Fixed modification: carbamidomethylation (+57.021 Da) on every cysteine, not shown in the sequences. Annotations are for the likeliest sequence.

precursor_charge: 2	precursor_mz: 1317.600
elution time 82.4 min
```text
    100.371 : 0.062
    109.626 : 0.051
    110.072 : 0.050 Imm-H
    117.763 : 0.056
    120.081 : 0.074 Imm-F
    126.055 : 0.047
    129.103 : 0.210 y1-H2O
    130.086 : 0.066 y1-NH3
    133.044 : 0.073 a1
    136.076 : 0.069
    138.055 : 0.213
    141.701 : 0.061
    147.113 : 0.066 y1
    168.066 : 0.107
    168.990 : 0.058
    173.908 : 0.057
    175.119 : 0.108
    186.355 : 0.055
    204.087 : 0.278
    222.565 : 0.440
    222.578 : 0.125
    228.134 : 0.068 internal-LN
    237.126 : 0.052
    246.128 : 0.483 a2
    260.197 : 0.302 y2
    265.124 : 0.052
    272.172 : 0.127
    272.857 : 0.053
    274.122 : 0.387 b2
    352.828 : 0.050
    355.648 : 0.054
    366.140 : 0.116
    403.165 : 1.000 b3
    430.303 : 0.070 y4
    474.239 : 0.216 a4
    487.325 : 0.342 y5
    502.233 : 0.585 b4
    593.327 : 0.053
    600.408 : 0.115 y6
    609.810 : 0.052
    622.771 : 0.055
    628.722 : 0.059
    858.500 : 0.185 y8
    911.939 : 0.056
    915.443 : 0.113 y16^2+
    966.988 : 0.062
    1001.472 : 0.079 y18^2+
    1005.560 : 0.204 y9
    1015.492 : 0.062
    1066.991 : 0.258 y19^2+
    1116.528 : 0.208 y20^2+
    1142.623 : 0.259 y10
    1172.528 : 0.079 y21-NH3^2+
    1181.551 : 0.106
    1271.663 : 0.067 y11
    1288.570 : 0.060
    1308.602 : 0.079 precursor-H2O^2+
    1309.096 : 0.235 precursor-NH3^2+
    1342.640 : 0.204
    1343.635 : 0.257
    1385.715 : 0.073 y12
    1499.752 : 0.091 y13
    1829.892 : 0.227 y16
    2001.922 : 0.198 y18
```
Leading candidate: CIEVMGDGCLNNEHFEELGGILK
Confidence: very strong
Runners-up: none
Modified residues: only the fixed ones
Theoretical neutral mass: 2633.1924 Da
Organism: Homo sapiens
Neutral mass: 2633.185 Da
Residues the ladder does not order: C1-I2, G6-D7, G8-L10, G20-I21

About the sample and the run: Origin (species): Homo sapiens. The sample: material: kidney tissue; method: LC-MS/MS, Q Exactive HF. Proteins were subjected to digestion with trypsin. Method used for fragmentation: HCD.